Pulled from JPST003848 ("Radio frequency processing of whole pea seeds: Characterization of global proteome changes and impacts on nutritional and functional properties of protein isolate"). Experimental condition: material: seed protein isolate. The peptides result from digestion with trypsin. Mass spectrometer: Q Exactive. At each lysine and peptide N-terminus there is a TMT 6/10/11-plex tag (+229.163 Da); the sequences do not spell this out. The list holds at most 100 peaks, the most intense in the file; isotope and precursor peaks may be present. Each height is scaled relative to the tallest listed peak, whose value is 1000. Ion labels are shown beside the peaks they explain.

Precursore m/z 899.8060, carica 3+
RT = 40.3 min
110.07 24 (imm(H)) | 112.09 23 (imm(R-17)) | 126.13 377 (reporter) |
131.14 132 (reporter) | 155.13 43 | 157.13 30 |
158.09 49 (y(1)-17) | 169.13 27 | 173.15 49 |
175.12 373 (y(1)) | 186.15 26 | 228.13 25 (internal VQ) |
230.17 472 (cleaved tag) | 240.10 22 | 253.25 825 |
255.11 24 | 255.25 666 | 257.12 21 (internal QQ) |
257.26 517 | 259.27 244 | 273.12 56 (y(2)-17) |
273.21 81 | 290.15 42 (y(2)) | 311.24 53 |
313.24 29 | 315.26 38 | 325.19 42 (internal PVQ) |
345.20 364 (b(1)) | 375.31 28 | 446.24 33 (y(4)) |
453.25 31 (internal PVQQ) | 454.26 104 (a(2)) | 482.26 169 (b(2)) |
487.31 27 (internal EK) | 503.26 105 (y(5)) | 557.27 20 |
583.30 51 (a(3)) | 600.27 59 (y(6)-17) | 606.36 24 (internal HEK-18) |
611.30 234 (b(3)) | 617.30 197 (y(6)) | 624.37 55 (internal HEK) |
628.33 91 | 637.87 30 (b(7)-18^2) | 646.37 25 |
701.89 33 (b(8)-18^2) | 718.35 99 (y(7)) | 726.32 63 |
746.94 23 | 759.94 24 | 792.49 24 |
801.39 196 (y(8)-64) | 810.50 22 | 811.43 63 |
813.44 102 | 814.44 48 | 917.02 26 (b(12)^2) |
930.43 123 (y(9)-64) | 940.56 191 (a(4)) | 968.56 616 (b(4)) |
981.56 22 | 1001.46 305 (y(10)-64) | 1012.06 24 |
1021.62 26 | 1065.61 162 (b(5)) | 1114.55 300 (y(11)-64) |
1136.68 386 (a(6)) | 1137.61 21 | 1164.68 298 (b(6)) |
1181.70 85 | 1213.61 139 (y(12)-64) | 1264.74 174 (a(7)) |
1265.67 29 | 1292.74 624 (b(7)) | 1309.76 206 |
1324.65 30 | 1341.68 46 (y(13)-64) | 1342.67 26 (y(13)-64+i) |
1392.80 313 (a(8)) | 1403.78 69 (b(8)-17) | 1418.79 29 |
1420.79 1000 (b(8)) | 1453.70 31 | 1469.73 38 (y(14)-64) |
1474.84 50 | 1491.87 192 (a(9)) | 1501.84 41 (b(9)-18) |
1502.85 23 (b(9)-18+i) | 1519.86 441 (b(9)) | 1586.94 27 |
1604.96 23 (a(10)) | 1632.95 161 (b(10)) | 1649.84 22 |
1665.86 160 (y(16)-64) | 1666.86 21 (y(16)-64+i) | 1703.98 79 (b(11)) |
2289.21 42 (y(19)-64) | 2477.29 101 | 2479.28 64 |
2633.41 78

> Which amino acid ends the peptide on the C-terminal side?
Arginine (R).

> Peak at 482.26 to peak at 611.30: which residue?
The difference is 129.04, which corresponds to glutamate (E), residue mass 129.04.

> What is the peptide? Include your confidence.
  DHEKPVQQVIAEM(+15.99)TNGGVDR: 99%